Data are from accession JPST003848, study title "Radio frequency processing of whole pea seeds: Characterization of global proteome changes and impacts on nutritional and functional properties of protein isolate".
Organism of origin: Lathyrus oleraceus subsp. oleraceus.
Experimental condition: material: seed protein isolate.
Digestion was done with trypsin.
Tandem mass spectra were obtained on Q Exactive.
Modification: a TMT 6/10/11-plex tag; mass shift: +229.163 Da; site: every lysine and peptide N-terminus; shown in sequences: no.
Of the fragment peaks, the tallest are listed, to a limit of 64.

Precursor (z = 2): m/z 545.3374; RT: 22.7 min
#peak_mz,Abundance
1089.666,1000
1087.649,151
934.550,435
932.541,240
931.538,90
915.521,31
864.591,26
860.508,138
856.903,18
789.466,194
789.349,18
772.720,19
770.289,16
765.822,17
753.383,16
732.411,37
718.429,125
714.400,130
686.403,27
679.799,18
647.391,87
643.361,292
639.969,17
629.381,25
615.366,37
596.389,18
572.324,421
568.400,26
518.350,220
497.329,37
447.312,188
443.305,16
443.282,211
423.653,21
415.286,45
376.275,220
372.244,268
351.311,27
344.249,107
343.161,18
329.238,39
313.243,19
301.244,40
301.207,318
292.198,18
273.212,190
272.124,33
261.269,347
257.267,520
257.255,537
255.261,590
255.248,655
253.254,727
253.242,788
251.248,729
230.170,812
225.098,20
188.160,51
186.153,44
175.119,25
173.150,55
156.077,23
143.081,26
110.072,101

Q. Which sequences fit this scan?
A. AAAEAAK, probability 0.99

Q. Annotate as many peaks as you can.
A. {"tag ion": 230.17, "int(AAE)": 272.12, "a1": 273.21, "b1": 301.21, "int(AAEA)": 343.16, "a2": 344.25, "b2": 372.24, "y1": 376.28, "a3": 415.29, "b3": 443.28, "y2": 447.31, "y3": 518.35, "b4": 572.32, "a5": 615.37, "y4-18": 629.38, "b5": 643.36, "y4": 647.39, "a6": 686.40, "b6": 714.40, "y5": 718.43, "y6": 789.47, "precursor": 1089.67}

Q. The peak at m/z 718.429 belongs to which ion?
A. m/z 718.429, ion y5, the last 5 residues (AEAAK), charge 1+.

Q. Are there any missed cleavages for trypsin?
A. Missed cleavages: none.

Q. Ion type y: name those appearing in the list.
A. y1, y2, y3, y4, y5 and y6.